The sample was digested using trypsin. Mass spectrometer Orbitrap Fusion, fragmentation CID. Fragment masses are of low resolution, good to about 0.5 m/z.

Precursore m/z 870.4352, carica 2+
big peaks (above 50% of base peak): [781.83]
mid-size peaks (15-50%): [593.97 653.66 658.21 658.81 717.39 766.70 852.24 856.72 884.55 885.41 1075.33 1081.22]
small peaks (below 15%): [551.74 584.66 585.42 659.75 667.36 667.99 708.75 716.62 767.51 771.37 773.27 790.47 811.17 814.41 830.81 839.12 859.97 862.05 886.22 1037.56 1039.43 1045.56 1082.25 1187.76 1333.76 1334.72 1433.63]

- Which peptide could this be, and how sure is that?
  [+229.1629]-YQHLITNSFVEC[+57.0215] 99%

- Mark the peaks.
  b8²⁺ (593.97) | b3 (658.21) | b9²⁺ (667.36) | b4 (771.37) | b11²⁺ (781.83) | a5 or y7 (856.72) | b5 (884.55) | b9 (1333.76)